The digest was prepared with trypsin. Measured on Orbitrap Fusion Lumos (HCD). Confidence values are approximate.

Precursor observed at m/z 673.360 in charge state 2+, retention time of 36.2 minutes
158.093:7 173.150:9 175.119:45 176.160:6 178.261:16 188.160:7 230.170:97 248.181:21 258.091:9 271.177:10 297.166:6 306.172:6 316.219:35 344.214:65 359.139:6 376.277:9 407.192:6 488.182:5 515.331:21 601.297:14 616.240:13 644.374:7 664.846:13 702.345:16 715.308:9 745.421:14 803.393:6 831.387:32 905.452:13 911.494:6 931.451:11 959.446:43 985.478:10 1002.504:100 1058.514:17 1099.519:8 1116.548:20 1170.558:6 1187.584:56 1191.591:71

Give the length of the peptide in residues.
The peptide is 9 residues long.

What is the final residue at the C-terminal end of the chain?
Arginine, R.

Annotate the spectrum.
175.119 is y1 +R, 515.331 is y4 +QVL, 644.374 is y5 +E, 745.421 is y6 +T, 905.452 is y7 +C(cam), 1002.504 is y8 +P, 344.214 is b1 +(tmt)-N, 601.297 is b3 +PC(cam), 702.345 is b4 +T, 831.387 is b5 +E, 959.446 is b6 +Q, 1058.514 is b7 +V, 158.093 is y1-17, 271.177 is y2-17, 985.478 is y8-17, 316.219 is a1, 803.393 is a5, 931.451 is a6, 664.846 is p-17^2, 258.091 is int PC(cam), 359.139 is int PC(cam)T, 488.182 is int PC(cam)TE, 616.240 is int PC(cam)TEQ, 715.308 is int PC(cam)TEQV, 230.170 is intact tag

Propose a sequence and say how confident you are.
(tmt)-NPC(cam)TEQVLR
Certainty: 0.99
Lower-ranked matches: none

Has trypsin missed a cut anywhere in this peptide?
The peptide contains none.

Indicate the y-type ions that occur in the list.
y1, y4, y5, y6, y7 and y8.

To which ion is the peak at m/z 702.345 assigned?
Peak at m/z 702.345, assigned b4: the first 4 residues (NPCT), charge 1+.